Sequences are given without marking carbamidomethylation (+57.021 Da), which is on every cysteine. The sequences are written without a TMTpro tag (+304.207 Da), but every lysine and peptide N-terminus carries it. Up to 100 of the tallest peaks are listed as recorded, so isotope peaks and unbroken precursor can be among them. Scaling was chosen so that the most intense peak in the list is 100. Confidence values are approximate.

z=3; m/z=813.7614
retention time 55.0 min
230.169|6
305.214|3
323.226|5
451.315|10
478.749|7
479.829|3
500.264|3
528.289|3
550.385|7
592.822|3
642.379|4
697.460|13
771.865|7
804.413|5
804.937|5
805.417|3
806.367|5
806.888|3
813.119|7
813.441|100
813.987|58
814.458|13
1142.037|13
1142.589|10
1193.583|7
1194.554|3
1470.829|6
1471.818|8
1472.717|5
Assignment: SHIANEVEENDSIFVK
Certainty: high
Also possible: none
Modifications: only the fixed ones | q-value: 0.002 | Source protein: Fanconi anemia group D2 protein (FANCD2, Q9BXW9) | Protein positions: 35-50 | Organism: Homo sapiens | Measured neutral mass: 2438.262 Da | Order not shown by the fragments: S1-I3, A4-E6, E8-D11, S12-I13
Peak annotations: 305.214 is cleaved tag; 451.315 is y(1); 478.749 is b(6)^2; 528.289 is b(7)^2; 550.385 is y(2); 642.379 is b(3); 697.460 is y(3); 771.865 is b(11)^2; 806.367 is b(12)-H2O^2

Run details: Species listed for the study: Homo sapiens and Bos taurus. Conditions of this sample: strain: Expi293; material: cell line tryptic peptides; treatment: Tris quench. Proteins were proteolysed with trypsin. MS/MS on Orbitrap Ascend, fragmentation by HCD.